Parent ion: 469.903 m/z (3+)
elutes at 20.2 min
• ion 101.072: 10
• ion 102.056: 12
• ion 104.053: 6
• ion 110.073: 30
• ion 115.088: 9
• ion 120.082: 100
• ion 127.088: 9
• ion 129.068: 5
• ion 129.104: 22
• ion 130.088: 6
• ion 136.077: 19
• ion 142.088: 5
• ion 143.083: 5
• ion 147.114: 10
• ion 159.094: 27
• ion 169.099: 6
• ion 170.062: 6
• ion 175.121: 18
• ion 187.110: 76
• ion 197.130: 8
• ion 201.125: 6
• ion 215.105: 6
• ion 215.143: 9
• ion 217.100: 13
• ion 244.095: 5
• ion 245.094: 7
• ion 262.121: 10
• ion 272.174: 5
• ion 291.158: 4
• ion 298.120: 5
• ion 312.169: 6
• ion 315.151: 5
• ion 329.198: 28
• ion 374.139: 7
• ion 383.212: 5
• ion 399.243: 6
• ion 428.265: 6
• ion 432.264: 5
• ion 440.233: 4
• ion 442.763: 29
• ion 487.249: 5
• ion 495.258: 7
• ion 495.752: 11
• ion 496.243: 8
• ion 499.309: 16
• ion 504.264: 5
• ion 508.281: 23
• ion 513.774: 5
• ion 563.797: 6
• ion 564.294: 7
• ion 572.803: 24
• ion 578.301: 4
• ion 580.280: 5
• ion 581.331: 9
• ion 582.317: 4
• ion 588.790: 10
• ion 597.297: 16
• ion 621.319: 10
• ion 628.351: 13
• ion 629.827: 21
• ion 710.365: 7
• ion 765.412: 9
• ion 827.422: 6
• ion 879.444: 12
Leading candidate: DVWQNHEAVPGR
Confidence: confident, 99%
Mods: none | Calculated monoisotopic mass: 1406.6691 Da | Explained intensity: 42% | Bonds covered: 9 of 11 | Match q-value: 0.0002 | Protein: Golgi integral membrane protein 4 (GOLIM4, O00461) | Species: Homo sapiens | Measured neutral mass: 1406.687 Da
Annotated peaks:
| m/z | ion |
|---|---|
| 101.072 | Imm-Q |
| 102.056 | Imm-E |
| 110.073 | Imm-H |
| 159.094 | Imm-W |
| 175.121 | y1 |
| 187.110 | a2 |
| 215.105 | b2 |
| 312.169 | y3-NH3 |
| 329.198 | y3 |
| 383.212 | y7++ |
| 428.265 | y4 |
| 440.233 | y8++ |
| 495.258 | y9-H2O++ |
| 495.752 | y9-NH3++ |
| 499.309 | y5 |
| 504.264 | y9++ |
| 580.280 | b10-NH3++ |
| 588.790 | y10-NH3++ |
| 597.297 | y10++ |
| 628.351 | y6 |
| 765.412 | y7 |
| 879.444 | y8 |

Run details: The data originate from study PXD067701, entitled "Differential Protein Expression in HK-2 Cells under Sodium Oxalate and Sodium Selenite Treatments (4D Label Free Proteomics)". Sample species: Homo sapiens. The sample: strain: HK-2; material: cells. Proteins were proteolysed with trypsin. Fragmentation was carried out by HCD, with Q Exactive as the instrument.